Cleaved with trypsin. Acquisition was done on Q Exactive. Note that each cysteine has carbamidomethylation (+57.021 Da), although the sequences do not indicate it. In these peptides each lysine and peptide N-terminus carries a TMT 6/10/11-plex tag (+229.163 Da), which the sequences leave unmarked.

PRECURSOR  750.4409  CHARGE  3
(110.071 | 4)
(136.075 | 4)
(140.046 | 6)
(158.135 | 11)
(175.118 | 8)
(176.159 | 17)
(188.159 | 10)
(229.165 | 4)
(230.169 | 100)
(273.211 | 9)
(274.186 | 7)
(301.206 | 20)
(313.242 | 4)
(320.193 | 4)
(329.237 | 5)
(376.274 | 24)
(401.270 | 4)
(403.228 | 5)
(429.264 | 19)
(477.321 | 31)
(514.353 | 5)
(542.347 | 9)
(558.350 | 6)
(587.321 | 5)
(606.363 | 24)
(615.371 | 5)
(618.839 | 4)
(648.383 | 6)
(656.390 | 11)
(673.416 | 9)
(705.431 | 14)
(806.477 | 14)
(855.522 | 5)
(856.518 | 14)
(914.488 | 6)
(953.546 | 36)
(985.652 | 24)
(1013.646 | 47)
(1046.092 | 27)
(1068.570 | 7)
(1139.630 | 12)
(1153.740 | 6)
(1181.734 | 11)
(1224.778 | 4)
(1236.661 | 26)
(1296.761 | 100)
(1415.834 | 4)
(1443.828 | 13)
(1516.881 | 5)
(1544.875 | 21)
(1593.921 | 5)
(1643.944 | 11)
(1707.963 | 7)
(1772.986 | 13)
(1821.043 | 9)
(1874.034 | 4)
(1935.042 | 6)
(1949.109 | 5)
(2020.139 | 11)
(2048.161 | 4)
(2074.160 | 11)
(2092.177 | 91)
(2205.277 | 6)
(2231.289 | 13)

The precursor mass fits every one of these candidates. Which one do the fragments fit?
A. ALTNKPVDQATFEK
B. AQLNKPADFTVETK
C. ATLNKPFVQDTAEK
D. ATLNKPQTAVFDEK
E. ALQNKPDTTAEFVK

Answer: B
Count the b and y ions that match: 5 for A, 25 for B, 5 for C, 5 for D and 12 for E.

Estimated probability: 99%
Ion assignments: y1 at 376.27, y2 at 477.32, y3 at 606.36, y4 at 705.43, y5 at 806.48, y6 at 953.55, y7 at 1068.57, y9 at 1236.66, y9 2+ at 618.84, y10 at 1593.92, y11 at 1707.96, y12 at 1821.04, y13 at 1949.11, b1 at 301.21, b2 at 429.26, b3 at 542.35, b4 at 656.39, b5 at 1013.65, b7 at 1181.73, b8 at 1296.76, b9 at 1443.83, b10 at 1544.88, b11 at 1643.94, b12 at 1772.99, b13 at 1874.03, a1 at 273.21, a2 at 401.27, a3 at 514.35, a5 at 985.65, a7 at 1153.74, a9 at 1415.83, a10 at 1516.88, whole tag at 230.17